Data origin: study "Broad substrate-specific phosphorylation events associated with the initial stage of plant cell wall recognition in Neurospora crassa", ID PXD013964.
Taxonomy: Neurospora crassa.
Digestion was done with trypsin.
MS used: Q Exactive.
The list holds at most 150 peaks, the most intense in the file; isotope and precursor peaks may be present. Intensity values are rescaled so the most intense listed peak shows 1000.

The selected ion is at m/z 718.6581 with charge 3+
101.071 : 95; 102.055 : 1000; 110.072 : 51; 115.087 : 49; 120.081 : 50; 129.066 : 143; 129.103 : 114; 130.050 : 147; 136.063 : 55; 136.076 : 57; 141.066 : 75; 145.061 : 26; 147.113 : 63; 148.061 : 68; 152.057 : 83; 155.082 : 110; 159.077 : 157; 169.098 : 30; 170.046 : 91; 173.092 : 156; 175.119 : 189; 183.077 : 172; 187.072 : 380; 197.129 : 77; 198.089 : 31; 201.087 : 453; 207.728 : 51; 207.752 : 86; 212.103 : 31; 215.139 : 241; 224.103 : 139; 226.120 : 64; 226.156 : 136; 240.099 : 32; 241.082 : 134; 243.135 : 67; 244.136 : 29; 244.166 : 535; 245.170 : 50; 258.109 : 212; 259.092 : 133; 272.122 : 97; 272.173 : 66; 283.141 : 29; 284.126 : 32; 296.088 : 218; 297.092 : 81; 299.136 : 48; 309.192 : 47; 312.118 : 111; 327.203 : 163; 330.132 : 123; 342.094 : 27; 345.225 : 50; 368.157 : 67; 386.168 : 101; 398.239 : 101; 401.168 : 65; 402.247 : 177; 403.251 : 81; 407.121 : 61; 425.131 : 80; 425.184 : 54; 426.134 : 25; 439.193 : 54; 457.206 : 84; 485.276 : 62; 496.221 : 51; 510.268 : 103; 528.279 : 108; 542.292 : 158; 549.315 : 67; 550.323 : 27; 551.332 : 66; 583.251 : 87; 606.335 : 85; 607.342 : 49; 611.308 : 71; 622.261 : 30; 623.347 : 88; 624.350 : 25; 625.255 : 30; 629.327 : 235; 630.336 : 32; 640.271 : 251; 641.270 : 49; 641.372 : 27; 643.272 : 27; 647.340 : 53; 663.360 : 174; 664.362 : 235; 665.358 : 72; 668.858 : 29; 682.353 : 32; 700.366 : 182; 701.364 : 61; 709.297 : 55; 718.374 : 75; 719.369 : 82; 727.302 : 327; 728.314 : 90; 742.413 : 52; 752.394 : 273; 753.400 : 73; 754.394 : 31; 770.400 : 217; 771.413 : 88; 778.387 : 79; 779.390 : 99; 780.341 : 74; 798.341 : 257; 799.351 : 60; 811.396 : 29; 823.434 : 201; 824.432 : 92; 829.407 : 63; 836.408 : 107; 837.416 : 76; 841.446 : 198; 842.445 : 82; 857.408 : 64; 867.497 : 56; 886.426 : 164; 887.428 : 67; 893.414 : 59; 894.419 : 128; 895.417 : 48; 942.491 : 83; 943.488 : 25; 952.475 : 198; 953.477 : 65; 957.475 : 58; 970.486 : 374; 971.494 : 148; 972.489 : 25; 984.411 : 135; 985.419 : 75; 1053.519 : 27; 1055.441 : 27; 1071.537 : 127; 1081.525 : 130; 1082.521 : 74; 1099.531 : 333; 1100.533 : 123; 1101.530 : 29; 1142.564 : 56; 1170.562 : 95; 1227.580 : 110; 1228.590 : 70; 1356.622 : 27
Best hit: EIERLEAEEAGEASGSAT[Phospho]PK [almost certain, 99%]
Elemental formula: C85H141N24O39P; Mass error: -0.0 ppm; Backbone bonds with an ion: 17 of 19; Organism: Neurospora crassa; Neutral mass: 2152.952 Da; Order not fixed by the main ion series: E1-I2, E3-R4
Marked peaks: y1 +K (147.113), y2 +P (244.166), y3 +T[Phospho] (425.184), y4 +A (496.221), y5 +S (583.251), y6 +G (640.271), y7 +S (727.302), y8 +A (798.341), y10 +GE (984.411), y11 +A (1055.441), b2 +EI (243.135), b4 +ER (528.279), b5 +L (641.372), b6 +E (770.400), b7 +A (841.446), b8 +E (970.486), b9 +E (1099.531), b10 +A (1170.562), b11 +G (1227.580), b12 +E (1356.622), y1-H2O (129.103), y2-H2O (226.156), y3-H3PO4 (327.203), y4-H3PO4 (398.239), y4-NH3²⁺ (240.099), y5-H3PO4 (485.276), y6-H3PO4 (542.292), y6-H2O (622.261), y7-H3PO4 (629.327), y7-H2O (709.297), y8-H3PO4 (700.366), y8-H2O (780.341), y9-H3PO4 (829.407), y10-H3PO4 (886.426), y11-H3PO4 (957.475), b4-H2O (510.268), b5-H2O (623.347), b6-H2O (752.394), b7-H2O (823.434), b8-H2O (952.475), b9-H2O (1081.525), a1 (102.055), a2 (215.139), a6 (742.413), a8 (942.491), a9 (1071.537), a10 (1142.564), int. AG-CO (101.071), int. AG (129.066), int. AS-H2O (141.066), int. SG (145.061), int. AS (159.077), int. EA-CO (173.092), int. EA-H2O (183.077), int. GE (187.072), int. EA (201.087), int. EE-H2O (241.082), int. EAG (258.109), int. EE (259.092), int. EAE-H2O (312.118), int. EAE (330.132), int. AEEA (401.168), y2+i (245.170), b5-H2O+i (624.350), y7-H3PO4+i (630.336), y6+i (641.270), y8-H3PO4+i (701.364), b6-H2O+i (753.400), y8+i (799.351), b7-H2O+i (824.432), b7+i (842.445), y10-H3PO4+i (887.428), a8+i (943.488), b8-H2O+i (953.477), b8+i (971.494), b8+2i (972.489), y10+i (985.419), b9-H2O+i (1082.521), b9+i (1100.533), b9+2i (1101.530), b11+i (1228.590)